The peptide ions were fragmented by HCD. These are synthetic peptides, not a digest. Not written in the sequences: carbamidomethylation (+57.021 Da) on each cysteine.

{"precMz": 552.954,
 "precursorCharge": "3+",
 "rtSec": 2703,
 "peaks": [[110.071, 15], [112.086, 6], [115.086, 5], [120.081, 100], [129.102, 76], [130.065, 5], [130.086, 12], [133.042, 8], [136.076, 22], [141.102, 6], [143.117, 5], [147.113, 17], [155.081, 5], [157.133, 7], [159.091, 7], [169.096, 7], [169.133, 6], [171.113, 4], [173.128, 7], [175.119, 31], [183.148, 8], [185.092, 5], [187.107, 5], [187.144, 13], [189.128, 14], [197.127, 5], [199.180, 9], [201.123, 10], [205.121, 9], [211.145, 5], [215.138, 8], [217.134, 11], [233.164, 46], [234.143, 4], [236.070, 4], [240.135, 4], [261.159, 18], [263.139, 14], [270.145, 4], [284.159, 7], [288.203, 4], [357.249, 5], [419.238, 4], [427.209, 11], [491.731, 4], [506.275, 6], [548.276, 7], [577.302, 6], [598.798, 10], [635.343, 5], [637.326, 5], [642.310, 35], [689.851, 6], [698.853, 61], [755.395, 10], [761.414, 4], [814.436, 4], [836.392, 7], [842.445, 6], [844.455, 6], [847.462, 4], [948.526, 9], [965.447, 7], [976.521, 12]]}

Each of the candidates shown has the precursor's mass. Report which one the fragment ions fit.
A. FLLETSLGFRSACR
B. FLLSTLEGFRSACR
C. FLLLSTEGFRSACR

Result: B, FLLSTLEGFRSACR.

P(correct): 99%
Peaks accounted for:
  112.09 immonium R-NH3
  120.08 immonium F
  133.04 immonium C(cam)
  173.13 int LS-CO
  175.12 y1+
  187.14 int TL-CO
  197.13 int TL-H2O
  201.12 int LS
  215.14 int TL
  233.16 a2+
  261.16 b2+
  427.21 y7++
  491.73 y8++
  548.28 y9++
  598.80 y10++
  642.31 y11++
  689.85 y12-H2O++
  698.85 y12++
  755.40 y13++
  836.39 y7-NH3+